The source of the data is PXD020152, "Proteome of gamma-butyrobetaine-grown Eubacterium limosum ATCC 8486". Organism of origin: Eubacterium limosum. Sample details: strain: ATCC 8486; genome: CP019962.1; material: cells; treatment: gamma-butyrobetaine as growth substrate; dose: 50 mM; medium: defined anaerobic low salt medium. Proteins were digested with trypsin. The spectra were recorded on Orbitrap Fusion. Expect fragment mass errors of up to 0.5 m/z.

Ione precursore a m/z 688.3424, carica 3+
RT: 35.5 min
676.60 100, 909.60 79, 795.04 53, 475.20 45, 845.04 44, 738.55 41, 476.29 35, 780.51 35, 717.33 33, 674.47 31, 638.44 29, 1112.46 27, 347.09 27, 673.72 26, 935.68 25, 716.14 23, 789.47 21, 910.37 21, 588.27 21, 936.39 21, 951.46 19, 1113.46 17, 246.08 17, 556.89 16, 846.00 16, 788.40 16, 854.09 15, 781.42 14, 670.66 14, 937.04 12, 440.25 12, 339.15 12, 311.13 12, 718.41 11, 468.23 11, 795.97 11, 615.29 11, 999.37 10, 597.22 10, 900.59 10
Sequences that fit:
1. EGAVEETPWIYAELQTAR [0.99]
Chemical formula: C92H139N23O31 | Calculated monoisotopic mass: 2062.0007 Da | Mass error: +2.2 ppm | Share of listed intensity explained: 69% | Cleavages seen: 12 of 17 | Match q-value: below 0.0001 | Protein match: Toll/interleukin-1 receptor domain-containing protein (B2M23_09290, A0AAC9W2I4) | Precursor neutral mass: 2062.005 Da
Annotation:
246.08 y2
339.15 b4-18
347.09 y3
468.23 b5-18
475.20 y4
556.89 b10^2
588.27 y5
597.22 b6-18
615.29 b6
638.44 b11^2
673.72 b12^2
674.47 y11^2
717.33 y6
718.41 y6 M+1
738.55 b13^2
780.51 y13-18^2
788.40 y7
789.47 y13^2
795.04 b14^2
845.04 y14-18^2
854.09 y14^2
900.59 b16-18^2
909.60 b16^2
951.46 y8
999.37 b9
1112.46 b10
1113.46 b10 M+1